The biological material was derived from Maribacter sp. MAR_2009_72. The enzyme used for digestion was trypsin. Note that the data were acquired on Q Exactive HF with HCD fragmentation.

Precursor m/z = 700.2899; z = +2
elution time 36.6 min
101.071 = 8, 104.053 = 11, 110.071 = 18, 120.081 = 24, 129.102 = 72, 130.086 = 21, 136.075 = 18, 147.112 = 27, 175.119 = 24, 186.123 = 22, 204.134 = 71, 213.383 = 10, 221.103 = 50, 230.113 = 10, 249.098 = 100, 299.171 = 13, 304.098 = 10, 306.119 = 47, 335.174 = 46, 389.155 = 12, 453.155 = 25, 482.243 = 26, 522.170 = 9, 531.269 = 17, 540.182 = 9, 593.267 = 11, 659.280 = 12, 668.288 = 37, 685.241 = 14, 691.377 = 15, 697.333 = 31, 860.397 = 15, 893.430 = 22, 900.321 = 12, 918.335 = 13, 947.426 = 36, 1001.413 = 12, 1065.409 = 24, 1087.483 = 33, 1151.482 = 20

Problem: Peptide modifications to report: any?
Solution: Yes, cyclisation to pyroglutamate on the N-terminus and oxidation on M4.

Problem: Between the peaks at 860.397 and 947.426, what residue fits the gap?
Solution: A gap of 87.029 fits serine (S), residue mass 87.032.

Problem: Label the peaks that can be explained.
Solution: y1 at 147.112; y2 at 204.134; y3 at 335.174; y4 at 482.243; y6 at 697.333; y7 at 860.397; y8 at 947.426; y10 at 1151.482; b2 at 249.098; b3 at 306.119; b4 at 453.155; b5 at 540.182; b8 at 918.335; b9 at 1065.409; y1-H2O at 129.102; y1-NH3 at 130.086; y2-H2O at 186.123; y10-CH4SO at 1087.483; b4-CH4SO at 389.155; b5-H2O at 522.170; b6-H2O at 685.241; b8-H2O at 900.321; b9-CH4SO at 1001.413; a2 at 221.103; precursor-CH4SO 2+ at 668.288; imm. Q at 101.071; imm. M at 104.053; imm. H at 110.071; imm. F at 120.081; imm. Y at 136.075

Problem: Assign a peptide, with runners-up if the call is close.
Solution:
* (-17.03)-QHGM(+15.99)SYSQFMGK	confident

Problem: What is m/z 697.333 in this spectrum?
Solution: m/z 697.333 = y6; the last 6 residues (SQFMGK), charge 1+.